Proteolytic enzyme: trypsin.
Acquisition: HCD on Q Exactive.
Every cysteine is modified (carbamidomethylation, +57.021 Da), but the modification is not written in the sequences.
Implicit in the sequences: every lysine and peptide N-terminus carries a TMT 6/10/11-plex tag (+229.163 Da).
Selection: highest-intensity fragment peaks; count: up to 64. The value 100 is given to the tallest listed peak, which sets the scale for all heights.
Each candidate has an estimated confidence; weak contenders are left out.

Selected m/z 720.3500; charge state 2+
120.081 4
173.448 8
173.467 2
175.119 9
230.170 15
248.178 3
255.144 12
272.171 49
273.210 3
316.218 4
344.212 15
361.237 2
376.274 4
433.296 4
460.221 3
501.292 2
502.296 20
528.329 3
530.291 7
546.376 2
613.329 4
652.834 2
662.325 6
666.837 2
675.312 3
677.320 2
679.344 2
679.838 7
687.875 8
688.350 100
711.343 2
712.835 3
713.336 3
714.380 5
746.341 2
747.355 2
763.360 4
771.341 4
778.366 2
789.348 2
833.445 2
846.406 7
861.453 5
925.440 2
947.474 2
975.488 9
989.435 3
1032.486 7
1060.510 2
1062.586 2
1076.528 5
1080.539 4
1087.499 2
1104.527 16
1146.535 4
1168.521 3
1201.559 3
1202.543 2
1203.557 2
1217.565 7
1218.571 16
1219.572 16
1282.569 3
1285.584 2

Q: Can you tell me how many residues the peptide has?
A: Length: 9 residues.

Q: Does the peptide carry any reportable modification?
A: Yes. Modification(s): oxidation on M3.

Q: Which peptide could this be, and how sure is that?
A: NWM(+15.99)TFNEPR (confidence 99%)

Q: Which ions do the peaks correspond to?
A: y1 175.119, y2 272.171, y5 662.325, y6 763.360, b1 344.212, b2 530.291, b3 677.320, b4 778.366, b5 925.440, b7 1168.521, y2-NH3 255.144, y6-NH3 746.341, y7-CH4SO 846.406, y8-CH4SO 1032.486, b3-CH4SO 613.329, b6-CH4SO 975.488, b7-CH4SO 1104.527, a1 316.218, a2 502.296, prec-CH4SO²⁺ 688.350, prec-H2O²⁺ 711.343, imm F 120.081, whole tag 230.170

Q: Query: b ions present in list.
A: b1, b2, b3, b4, b5 and b7.